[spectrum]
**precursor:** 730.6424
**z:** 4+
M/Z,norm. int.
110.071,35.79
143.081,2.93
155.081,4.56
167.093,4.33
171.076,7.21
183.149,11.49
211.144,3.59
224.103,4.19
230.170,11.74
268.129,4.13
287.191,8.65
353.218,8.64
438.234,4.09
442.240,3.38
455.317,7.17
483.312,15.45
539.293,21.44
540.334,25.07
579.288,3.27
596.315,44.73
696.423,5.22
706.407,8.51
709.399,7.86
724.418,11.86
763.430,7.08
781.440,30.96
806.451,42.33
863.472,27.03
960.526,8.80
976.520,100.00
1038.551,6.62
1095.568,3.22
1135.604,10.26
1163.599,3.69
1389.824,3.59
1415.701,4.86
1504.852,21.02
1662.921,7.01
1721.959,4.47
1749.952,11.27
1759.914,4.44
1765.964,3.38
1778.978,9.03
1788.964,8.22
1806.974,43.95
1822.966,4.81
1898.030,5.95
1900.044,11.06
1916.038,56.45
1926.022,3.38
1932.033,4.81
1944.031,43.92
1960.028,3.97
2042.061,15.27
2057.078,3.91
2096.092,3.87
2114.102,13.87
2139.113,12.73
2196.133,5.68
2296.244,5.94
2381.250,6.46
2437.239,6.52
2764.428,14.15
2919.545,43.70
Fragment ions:
- immonium H, 110.071
- internal-P[+15.9949]G-CO, 143.081
- internal-GP, 155.081
- internal-P[+15.9949]G, 171.076
- internal-PI-CO, 183.149
- internal-PI, 211.144
- cleaved tag, 230.170
- internal-P[+15.9949]GP, 268.129
- b1, 287.191
- internal-PVGPS, 438.234
- y4, 442.240
- a3, 455.317
- b3, 483.312
- y5, 539.293
- b4, 540.334
- y6-NH3, 579.288
- y6, 596.315
- a6, 696.423
- b6-H2O, 706.407
- y7, 709.399
- b6, 724.418
- b7-H2O, 763.430
- b7, 781.440
- y8, 806.451
- y9, 863.472
- y10, 976.520
- b11, 1389.824
- y15, 1415.701
- b12, 1504.852
- b14, 1662.921
- a15, 1721.959
- b15, 1749.952
- a16, 1778.978
- b16-H2O, 1788.964
- b16, 1806.974
- a17, 1916.038
- b17-H2O, 1926.022
- b17, 1944.031
- y19, 2042.061
- b18, 2057.078
- b19-H2O, 2096.092
- b19, 2114.102
- y20, 2139.113
- y21, 2196.133
- b22, 2381.250
- y24, 2437.239
- parent, 2919.545
Possible identities: {"[+229.1629]-GPVGPSGPPGK[+229.1629]DGTSGHP[+15.9949]GPIGPP[+15.9949]GPR": "likely, 70%", "another sequence or form": "unlikely, 30%"}
Observed mass: 2918.540 Da

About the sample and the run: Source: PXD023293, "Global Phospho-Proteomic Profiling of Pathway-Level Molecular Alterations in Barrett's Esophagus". Sample from Homo sapiens. Sample details: material: esophageal biopsy; multiplexed: Barrett's esophagus, paired adjacent normal and non-Barrett's control biopsies. The proteins were cleaved with trypsin. Source instrument: Q Exactive HF-X. Fragment m/z values are singly charged equivalents where a charge could be assigned, and as recorded otherwise.